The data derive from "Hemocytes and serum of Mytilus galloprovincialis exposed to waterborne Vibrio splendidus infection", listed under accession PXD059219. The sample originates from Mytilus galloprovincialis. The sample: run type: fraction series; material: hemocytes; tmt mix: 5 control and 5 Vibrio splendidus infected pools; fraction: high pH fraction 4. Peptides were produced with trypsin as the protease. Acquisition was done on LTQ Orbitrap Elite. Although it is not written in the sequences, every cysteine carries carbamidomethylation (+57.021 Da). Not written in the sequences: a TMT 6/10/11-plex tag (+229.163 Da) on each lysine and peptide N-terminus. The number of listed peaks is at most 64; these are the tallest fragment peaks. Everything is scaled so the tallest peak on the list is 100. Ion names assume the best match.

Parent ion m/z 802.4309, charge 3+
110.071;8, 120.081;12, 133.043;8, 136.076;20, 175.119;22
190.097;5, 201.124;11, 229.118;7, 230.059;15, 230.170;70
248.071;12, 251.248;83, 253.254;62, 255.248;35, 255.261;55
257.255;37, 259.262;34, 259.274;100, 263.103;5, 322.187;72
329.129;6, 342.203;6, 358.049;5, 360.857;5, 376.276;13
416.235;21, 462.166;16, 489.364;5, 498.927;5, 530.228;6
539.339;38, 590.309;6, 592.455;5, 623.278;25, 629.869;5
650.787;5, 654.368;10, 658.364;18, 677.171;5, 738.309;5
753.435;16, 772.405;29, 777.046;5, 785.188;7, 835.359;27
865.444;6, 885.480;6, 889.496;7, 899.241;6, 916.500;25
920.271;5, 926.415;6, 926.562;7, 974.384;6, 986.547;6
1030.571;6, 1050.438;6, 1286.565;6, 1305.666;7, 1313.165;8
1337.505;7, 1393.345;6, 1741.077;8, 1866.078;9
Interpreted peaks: y1 = 175.119; y2 = 322.187; y5 = 623.278; y6 = 738.309; y7 = 835.359; b2 = 416.235; b4 = 658.364; b5 = 772.405; b6 = 885.480; b7 = 986.547; F immonium = 120.081; cleaved tag = 230.170
First choice: ADLENITNLKPDGEDFR - very high
Modified residues: only the fixed ones | Calculated monoisotopic mass: 2404.2640 Da | Error: +2.9 ppm | Matched intensity: 28% | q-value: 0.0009 | From protein: CXXC motif containing zinc binding protein (MGAL_10B053889, A0A8B6GJV2) | Measured neutral mass: 2404.271 Da